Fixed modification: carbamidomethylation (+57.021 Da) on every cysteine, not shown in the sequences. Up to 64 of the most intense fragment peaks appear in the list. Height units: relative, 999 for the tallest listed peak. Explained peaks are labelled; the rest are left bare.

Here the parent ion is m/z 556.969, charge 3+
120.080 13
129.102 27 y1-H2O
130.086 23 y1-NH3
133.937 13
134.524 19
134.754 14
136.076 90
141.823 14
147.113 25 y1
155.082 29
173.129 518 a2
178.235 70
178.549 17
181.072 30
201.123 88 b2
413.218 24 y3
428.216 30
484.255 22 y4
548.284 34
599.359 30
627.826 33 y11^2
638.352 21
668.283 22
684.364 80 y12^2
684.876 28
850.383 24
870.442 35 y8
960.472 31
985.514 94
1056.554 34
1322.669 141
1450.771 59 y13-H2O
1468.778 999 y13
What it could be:
1. SITLLRN[+0.9840]SAIDAHEK 95%
Modifications: deamidation on N7; Molecular formula: C71H121N21O25; Share of listed intensity explained: 71%; Neutral mass: 1667.885 Da; Stretches of unproven order: S1-I2, L5-N7, S8-D11, H13-E14

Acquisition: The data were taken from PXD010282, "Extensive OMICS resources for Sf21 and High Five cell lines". The study's record names Spodoptera frugiperda and Trichoplusia ni. Experimental condition: strain: High Five; material: cells; extract: tryptic peptides, high pH reversed-phase prefractionated; method: MaxQuant Andromeda peak list, HCD FTMS. Cleavage enzyme: trypsin. Fragment m/z values are singly charged equivalents where a charge could be assigned, and as recorded otherwise.